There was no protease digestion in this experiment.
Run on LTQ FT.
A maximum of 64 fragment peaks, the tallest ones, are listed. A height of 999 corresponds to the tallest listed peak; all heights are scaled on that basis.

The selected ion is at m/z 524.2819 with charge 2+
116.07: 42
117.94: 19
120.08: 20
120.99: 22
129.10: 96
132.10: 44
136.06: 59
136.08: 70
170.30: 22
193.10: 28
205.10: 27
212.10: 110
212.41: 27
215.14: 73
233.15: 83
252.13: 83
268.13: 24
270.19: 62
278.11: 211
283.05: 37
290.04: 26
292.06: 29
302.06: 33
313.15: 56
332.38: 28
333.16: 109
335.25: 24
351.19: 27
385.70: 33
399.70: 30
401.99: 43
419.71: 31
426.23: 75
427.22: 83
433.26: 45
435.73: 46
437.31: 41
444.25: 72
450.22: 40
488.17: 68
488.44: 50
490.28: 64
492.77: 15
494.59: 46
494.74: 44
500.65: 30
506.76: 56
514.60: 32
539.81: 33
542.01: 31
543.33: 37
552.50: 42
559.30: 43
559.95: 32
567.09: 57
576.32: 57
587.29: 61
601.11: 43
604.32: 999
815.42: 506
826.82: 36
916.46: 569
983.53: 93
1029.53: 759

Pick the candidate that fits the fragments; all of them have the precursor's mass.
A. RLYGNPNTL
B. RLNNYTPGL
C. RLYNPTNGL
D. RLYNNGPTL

The answer is A. The matched b and y ions number 10 for A, 3 for B, 4 for C and 6 for D.

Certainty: secure, 99%
Annotated peaks: 132.10 (y1 +L); 233.15 (y2 +T); 444.25 (y4 +PN); 270.19 (b2 +RL); 433.26 (b3 +Y); 490.28 (b4 +G); 604.32 (b5 +N); 351.19 (b6(2+) +P); 815.42 (b7 +N); 916.46 (b8 +T); 215.14 (y2-H2O); 426.23 (y4-H2O); 427.22 (y4-NH3); 587.29 (b5-NH3); 399.70 (b7-NH3(2+)); 450.22 (b8-NH3(2+)); 576.32 (a5); 212.10 (internal NP); 313.15 (internal PNT); 136.08 (imm(Y))